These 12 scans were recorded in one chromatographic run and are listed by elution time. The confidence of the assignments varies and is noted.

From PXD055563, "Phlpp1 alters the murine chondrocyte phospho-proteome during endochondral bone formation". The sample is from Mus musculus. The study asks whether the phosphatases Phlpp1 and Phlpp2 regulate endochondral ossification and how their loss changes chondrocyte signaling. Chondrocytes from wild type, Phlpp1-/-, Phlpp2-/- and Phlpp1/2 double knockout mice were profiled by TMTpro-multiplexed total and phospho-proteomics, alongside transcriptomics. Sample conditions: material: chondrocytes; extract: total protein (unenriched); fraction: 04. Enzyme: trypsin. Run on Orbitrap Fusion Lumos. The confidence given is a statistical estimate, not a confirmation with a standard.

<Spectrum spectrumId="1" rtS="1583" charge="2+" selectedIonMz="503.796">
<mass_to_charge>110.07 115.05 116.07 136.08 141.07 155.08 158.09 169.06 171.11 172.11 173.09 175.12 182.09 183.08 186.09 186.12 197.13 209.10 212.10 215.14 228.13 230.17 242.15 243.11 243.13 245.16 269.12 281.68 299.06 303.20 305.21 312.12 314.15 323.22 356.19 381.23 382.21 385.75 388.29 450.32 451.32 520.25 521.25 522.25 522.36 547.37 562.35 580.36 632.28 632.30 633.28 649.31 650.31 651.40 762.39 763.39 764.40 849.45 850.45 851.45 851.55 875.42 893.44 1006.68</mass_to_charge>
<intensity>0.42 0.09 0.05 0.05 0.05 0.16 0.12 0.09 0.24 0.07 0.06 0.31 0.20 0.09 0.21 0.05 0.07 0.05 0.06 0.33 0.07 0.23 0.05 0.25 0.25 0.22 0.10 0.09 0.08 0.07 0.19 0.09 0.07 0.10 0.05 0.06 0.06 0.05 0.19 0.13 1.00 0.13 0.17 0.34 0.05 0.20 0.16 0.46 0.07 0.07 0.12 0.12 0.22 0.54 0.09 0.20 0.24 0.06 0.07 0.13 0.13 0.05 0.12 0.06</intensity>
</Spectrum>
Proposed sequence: LGGQAEK[TMTpro]
Match confidence: fairly confident, 95%
Other contenders: none found
PTMs: a TMTpro tag on K7
Backbone bonds with an ion: 5 of 6
From protein: Liprin-alpha 1 (Ppfia1, B8QI33)
Order not shown by the fragments: L1-G2
Explained peaks:
451.32 y1
651.40 y3
580.36 y2
243.11 GGQ internal
171.11 b2
305.21 cleaved tag
562.35 y2-H2O
314.15 GGQA internal
228.13 b3
381.23 y4-H2O^2+
356.19 b4

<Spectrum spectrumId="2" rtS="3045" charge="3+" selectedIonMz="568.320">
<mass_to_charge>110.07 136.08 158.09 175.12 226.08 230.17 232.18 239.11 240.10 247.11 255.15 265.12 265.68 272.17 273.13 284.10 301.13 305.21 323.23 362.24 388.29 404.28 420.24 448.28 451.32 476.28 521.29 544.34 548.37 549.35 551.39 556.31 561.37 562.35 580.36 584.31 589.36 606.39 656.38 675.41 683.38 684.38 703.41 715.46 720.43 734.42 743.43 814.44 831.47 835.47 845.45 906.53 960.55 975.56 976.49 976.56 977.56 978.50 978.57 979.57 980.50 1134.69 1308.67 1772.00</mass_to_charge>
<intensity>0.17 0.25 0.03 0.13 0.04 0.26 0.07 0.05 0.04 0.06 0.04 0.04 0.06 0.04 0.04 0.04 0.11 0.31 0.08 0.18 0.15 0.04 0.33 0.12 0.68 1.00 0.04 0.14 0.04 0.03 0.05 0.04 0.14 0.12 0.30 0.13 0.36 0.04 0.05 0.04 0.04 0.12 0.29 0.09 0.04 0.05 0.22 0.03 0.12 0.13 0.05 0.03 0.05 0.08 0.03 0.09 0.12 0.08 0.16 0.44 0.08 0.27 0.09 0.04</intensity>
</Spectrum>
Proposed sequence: [TMTpro]-GNLNQQYEK[TMTpro] at M+1
Match confidence: confident, 99%
Other contenders: none found
PTMs: a TMTpro tag on the N-terminus and a TMTpro tag on K9
Backbone bonds with an ion: 8 of 8
From protein: Dystonin (Dst, Q91ZU6)
Order not shown by the fragments: none
Explained peaks:
476.28 b2
451.32 y1
589.36 b3
305.21 cleaved tag
580.36 y2
703.41 b4
136.08 immonium Y
743.43 y3
362.24 b1
561.37 a3
831.47 b5
448.28 a2
562.35 y2-H2O
675.41 a4
814.44 b5-NH3

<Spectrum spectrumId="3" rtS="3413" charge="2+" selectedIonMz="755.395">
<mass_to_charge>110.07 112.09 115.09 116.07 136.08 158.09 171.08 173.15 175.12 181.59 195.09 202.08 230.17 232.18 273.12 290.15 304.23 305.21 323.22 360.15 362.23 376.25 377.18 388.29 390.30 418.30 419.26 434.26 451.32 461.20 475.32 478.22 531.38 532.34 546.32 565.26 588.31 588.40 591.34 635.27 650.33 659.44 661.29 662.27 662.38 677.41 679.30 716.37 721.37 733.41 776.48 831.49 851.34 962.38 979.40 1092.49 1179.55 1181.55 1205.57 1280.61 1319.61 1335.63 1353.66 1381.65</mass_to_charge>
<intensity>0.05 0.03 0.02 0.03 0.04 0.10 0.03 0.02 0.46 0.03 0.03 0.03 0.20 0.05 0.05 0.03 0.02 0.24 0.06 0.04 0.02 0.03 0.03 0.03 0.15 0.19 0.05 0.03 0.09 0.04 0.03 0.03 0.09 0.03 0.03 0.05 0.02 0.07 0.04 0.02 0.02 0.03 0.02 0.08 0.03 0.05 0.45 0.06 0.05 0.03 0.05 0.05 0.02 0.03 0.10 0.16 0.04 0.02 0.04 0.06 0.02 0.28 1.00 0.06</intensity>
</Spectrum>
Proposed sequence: [TMTpro]-LLGAGDNSTSDR
Match confidence: confident, 99%
Other contenders: none found
PTMs: a TMTpro tag on the N-terminus
Backbone bonds with an ion: 10 of 11
From protein: Coiled-coil domain-containing protein 9 (Ccdc9, Q8VC31)
Order not shown by the fragments: G5-D6
Explained peaks:
175.12 y1
679.30 y6
305.21 cleaved tag
418.30 b1
1092.49 y11
390.30 a1
979.40 y10
158.09 y1-NH3
531.38 b2
662.27 y6-NH3
588.40 b3
831.49 b6
565.26 y5
273.12 y2-NH3
360.15 y3-NH3
461.20 y4-NH3
112.09 immonium R-NH3
290.15 y2
659.44 b4
377.18 y3
478.22 y4
962.38 y10-NH3
202.08 NS internal
661.29 y6-H2O
851.34 y8

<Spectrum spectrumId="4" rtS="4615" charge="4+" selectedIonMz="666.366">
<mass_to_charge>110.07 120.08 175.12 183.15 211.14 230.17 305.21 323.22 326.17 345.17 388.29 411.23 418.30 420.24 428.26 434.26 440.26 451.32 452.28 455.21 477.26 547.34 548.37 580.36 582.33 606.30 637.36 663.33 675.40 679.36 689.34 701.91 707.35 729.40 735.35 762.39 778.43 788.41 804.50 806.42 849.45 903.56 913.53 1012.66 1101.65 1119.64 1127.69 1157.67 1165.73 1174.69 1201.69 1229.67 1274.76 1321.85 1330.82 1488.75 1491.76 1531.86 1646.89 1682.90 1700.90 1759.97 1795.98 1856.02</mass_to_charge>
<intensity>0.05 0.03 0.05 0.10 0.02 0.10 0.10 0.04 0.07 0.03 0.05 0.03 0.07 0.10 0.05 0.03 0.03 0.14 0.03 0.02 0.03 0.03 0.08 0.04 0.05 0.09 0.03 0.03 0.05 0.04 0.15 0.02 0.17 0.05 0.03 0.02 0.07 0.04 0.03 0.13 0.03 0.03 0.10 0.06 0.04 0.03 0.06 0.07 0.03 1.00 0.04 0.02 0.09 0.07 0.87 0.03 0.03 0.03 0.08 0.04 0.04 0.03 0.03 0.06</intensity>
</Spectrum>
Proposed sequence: [TMTpro]-N[Deamidated]GETVPIDEQFDK[TMTpro]EK[TMTpro]
Match confidence: confident, 99%
Other contenders: none found
PTMs: a TMTpro tag on the N-terminus, deamidation on N1, a TMTpro tag on K13 and a TMTpro tag on K15
Backbone bonds with an ion: 14 of 14
From protein: Kinesin-1 heavy chain (Kif5b, Q61768)
Order not shown by the fragments: none
Explained peaks:
707.35 b4
689.34 b4-H2O
451.32 y1
806.42 b5
420.24 b1
305.21 cleaved tag
1274.76 y5
606.30 b3
1646.89 y8
326.17 PID internal
778.43 a5
1127.69 y4
1012.66 y3
729.40 y13^3+
788.41 b5-H2O
580.36 y2
679.36 a4
120.08 immonium F
477.26 b2
1531.86 y7
1759.97 y9
701.91 y6^2+
455.21 PIDE internal

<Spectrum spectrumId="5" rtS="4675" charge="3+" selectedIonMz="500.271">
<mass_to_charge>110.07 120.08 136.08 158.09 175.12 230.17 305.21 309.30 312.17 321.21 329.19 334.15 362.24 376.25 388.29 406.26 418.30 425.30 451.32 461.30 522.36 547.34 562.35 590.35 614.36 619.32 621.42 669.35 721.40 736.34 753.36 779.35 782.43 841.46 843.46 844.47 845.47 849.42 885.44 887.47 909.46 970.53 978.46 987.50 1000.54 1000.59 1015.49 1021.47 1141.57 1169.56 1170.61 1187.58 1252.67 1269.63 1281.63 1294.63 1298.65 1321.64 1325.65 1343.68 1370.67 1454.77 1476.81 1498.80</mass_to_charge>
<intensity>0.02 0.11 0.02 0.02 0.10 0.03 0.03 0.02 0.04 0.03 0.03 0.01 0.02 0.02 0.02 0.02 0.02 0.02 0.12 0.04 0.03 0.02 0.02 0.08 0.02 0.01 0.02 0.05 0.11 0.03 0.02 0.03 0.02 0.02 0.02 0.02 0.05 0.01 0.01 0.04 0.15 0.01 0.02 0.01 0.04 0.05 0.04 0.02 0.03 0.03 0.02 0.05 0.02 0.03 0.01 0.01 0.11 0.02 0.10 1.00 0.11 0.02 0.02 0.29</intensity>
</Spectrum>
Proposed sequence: [TMTpro]-GVEIC[Carbamidomethyl]IATPGR + a sodium ion in place of a proton (+21.982 Da) (site open)
Match confidence: tentative, 40%
Other contenders: none found
Explained peaks:
1498.80 precursor
175.12 y1
461.30 b2
312.17 y3-NH3
887.47 y8
305.21 cleaved tag
329.19 y3
362.24 b1
1021.47 y9-NH3
614.36 y6
158.09 y1-NH3
1170.61 b8
885.44 b5

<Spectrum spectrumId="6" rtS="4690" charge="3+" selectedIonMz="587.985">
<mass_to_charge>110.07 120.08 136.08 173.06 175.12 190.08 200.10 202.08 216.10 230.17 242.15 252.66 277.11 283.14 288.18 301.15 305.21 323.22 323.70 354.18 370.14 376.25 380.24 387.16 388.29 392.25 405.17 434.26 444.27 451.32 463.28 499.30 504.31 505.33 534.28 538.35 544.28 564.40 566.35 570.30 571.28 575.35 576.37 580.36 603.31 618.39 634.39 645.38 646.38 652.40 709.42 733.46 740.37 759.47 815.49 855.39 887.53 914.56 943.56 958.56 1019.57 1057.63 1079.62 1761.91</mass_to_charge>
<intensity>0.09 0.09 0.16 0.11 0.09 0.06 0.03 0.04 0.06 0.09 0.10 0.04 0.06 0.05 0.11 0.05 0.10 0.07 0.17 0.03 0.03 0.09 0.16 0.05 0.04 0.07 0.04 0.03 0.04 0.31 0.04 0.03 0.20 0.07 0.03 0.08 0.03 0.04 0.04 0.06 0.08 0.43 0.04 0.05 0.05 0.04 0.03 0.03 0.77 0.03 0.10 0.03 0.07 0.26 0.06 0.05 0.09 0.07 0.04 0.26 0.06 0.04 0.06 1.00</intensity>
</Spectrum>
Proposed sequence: [TMTpro]-AQAALQAVNSVQSGN
Match confidence: confident, 99%
Other contenders: none found
PTMs: a TMTpro tag on the N-terminus
Backbone bonds with an ion: 11 of 14
From protein: Polypyrimidine tract-binding protein 1 (Ptbp1, P17225)
Order not shown by the fragments: N9-V11, G14-N15
Explained peaks:
646.38 b4
575.35 b3
958.56 b7
759.47 b5
504.31 b2
173.06 y2-NH3
305.21 cleaved tag
376.25 b1
887.53 b6
190.08 y2
277.11 y3
283.14 VNS-H2O internal
301.15 VNS internal
387.16 y4-H2O
618.39 a4
405.17 y4
1057.63 b8

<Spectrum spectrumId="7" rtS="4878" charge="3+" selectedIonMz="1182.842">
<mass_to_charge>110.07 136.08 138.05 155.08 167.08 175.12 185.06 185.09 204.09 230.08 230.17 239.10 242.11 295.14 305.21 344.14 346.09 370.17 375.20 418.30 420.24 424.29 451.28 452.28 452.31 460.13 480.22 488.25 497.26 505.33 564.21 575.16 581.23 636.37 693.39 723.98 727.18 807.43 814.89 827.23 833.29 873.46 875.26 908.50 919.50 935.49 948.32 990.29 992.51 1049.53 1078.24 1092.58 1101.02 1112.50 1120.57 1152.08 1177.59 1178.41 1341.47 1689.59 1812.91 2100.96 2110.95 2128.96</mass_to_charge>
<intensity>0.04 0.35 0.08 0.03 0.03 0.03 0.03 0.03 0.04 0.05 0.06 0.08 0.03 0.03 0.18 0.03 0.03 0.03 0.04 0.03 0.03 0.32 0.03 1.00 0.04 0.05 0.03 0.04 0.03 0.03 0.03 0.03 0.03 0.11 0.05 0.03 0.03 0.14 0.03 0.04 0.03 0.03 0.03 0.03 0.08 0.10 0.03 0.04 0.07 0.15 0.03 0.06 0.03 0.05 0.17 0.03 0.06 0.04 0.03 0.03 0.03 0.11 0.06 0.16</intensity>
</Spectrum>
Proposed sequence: [TMTpro]-FPSGNQGGAGPSQGSGGGTGGSVYTEDNDDDLYG plus a sodium ion in place of a proton (+21.982 Da), site not determined
Match confidence: tentative, 40%
Other contenders: none found
Explained peaks:
452.28 b1
136.08 immonium Y
424.29 a1
305.21 cleaved tag
1120.57 b9
1049.53 b8
807.43 b5
636.37 b3
935.49 b6
239.10 y2
992.51 b7
1177.59 b10
1092.58 a9
230.08 DN internal
693.39 b4
1178.41 y10
948.32 y8
344.14 DDL internal
833.29 y7
242.11 PSG internal
185.09 PS internal
167.08 PS-H2O internal
1341.47 y11
155.08 GP internal
370.17 GPSQ internal

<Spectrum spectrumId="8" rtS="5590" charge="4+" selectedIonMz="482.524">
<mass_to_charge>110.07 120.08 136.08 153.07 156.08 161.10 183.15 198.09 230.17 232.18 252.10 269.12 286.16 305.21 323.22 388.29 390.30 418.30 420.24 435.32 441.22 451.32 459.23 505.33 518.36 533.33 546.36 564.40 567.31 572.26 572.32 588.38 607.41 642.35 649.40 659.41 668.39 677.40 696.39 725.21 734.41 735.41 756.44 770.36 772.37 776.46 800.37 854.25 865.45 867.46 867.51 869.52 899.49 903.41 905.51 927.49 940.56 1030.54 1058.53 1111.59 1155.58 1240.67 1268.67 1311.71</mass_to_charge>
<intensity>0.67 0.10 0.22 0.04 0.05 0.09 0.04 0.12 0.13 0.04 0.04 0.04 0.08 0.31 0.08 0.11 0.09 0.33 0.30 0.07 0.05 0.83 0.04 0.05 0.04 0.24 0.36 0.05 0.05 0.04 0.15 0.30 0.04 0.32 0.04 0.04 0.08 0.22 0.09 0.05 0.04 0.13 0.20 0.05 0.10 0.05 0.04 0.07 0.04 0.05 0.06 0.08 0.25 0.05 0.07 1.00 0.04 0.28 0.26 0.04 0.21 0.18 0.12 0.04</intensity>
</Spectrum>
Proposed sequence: [TMTpro]-LQMVEMPLAHK[TMTpro], carrying a sodium ion in place of a proton (+21.982 Da) at an undetermined site
Match confidence: fairly confident, 90%
Other contenders: none found
From protein: Serpin H1 (Serpinh1, P19324)
Explained peaks:
927.49 b5
451.32 y1
110.07 immonium H
546.36 b2
418.30 b1
305.21 cleaved tag
588.38 y2
1030.54 a6
1058.53 b6
899.49 a5
677.40 b3
1155.58 b7
1240.67 a8
1268.67 b8
390.30 a1
776.46 b4
567.31 y7-H2O^2+
659.41 y3
649.40 a3
518.36 a2

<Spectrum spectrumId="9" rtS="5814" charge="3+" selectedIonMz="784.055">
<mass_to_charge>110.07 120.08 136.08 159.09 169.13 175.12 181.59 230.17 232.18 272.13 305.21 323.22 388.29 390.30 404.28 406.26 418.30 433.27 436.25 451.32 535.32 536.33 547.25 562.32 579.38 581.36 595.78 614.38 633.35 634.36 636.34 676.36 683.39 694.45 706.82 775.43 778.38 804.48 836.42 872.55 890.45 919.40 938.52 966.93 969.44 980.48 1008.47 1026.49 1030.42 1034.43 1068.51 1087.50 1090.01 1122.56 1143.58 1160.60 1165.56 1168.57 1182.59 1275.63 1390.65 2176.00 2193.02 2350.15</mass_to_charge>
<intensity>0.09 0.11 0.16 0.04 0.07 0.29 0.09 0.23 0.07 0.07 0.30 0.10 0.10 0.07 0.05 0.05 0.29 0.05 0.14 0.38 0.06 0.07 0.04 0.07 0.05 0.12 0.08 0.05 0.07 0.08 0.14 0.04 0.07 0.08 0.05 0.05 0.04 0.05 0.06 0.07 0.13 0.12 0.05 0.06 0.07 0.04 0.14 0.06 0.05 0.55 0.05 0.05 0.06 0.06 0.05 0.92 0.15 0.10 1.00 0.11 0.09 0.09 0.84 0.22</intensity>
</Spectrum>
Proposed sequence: [TMTpro]-LYLEDDDPVQAEAYINR with a sodium ion in place of a proton (+21.982 Da) (unlocalised)
Match confidence: fairly confident, 90%
Other contenders: none found
From protein: COP9 signalosome complex subunit 4 (Cops4, O88544)
Explained peaks:
1160.60 y10
305.21 cleaved tag
175.12 y1
418.30 b1
2350.15 precursor
136.08 immonium Y
636.34 y5
581.36 b2
1275.63 y11
694.45 b3
390.30 a1
272.13 y2-NH3
836.42 y7
966.93 y16^2+
938.52 b5
706.82 y12^2+
1143.58 y10-NH3
778.38 precursor-NH3^3+

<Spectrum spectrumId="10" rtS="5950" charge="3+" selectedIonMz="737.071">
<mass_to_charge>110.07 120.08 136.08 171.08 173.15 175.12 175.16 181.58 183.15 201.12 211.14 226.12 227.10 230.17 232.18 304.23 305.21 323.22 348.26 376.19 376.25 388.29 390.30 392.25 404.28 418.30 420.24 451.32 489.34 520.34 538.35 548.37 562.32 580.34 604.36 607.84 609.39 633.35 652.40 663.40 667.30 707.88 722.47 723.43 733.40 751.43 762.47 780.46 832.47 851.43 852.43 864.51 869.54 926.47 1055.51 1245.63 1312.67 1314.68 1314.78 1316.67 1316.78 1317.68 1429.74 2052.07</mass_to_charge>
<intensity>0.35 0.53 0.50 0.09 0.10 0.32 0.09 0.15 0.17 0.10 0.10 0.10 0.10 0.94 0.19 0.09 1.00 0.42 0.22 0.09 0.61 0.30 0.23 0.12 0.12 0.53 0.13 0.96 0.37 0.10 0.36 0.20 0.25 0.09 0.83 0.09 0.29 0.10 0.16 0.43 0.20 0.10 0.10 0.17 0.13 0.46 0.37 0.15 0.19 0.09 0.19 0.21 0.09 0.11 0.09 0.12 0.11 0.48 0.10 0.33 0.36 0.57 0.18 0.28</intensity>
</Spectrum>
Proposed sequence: [TMTpro]-IAYQLAVEAESEQK[TMTpro] plus a sodium ion in place of a proton (+21.982 Da), site not determined
Match confidence: fairly confident, 90%
Other contenders: none found
From protein: Coatomer subunit beta' (Copb2, O55029)
Explained peaks:
305.21 cleaved tag
451.32 y1
418.30 b1
136.08 immonium Y
489.34 b2
1316.67 y9
390.30 a1
852.43 y12-NH3^2+
1429.74 y10
652.40 b3
780.46 b4
1245.63 y8

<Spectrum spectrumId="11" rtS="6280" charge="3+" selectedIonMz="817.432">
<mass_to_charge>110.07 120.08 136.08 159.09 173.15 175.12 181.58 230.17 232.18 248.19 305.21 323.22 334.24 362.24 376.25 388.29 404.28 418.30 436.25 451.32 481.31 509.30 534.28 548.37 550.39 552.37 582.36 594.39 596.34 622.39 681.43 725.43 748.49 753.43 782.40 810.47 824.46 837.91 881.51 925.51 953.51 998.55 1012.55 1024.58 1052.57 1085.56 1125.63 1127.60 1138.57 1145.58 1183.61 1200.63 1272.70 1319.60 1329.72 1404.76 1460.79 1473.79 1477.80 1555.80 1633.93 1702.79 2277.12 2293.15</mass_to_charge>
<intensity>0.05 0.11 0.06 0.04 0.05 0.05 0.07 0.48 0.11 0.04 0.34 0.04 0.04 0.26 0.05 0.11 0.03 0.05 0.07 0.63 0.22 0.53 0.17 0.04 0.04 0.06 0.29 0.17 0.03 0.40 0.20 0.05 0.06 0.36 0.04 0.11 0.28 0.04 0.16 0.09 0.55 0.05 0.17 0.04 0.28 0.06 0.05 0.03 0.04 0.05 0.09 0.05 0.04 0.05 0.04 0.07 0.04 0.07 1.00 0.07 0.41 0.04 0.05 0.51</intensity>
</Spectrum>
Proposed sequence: [TMTpro]-GFSEGLWEIENNPTVK[TMTpro] plus a sodium ion in place of a proton (+21.982 Da), site not determined
Match confidence: fairly confident, 90%
Other contenders: none found
From protein: Hepatoma-derived growth factor (Hdgf, P51859)
Explained peaks:
451.32 y1
509.30 b2
305.21 cleaved tag
362.24 b1
481.31 a2
120.08 immonium F
1555.80 y10
748.49 y4
1702.79 b12
550.39 y2
159.09 immonium W
334.24 a1
782.40 b5
1127.60 y7
596.34 b3

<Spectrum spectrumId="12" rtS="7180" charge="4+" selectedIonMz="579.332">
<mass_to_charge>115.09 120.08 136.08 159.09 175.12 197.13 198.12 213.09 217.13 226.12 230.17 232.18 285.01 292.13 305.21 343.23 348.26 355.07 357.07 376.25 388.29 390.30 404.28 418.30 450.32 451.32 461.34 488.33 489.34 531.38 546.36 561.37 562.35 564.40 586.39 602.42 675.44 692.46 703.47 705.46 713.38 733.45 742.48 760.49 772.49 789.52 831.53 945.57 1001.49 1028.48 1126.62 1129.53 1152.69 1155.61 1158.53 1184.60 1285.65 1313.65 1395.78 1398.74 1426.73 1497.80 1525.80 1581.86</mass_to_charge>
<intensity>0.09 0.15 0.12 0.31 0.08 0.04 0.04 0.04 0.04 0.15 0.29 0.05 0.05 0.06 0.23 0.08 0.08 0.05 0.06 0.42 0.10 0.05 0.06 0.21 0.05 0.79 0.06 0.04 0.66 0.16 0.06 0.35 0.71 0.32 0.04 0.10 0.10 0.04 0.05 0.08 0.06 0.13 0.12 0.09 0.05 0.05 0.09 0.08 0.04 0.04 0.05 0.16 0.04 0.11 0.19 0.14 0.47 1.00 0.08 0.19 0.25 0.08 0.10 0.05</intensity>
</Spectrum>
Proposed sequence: [TMTpro]-ALPFWNEEIVPQIK[TMTpro] + a sodium ion in place of a proton (+21.982 Da) (site open)
Match confidence: fairly confident, 90%
Other contenders: none found
From protein: Phosphoglycerate mutase 1 (Pgam1, Q9DBJ1)
Explained peaks:
1313.65 b8
451.32 y1
489.34 b2
1285.65 a8
376.25 b1
564.40 y2
159.09 immonium W
1426.73 b9
305.21 cleaved tag
1398.74 a9
120.08 immonium F
226.12 PQ internal
1184.60 b7
733.45 b4
675.44 y3-NH3
1525.80 b10
1395.78 y9
348.26 a1
705.46 a4
1497.80 a10
461.34 a2
772.49 y4-NH3
1581.86 y10
789.52 y4
197.13 VP internal
586.39 b3
692.46 y3
198.12 PQ-CO internal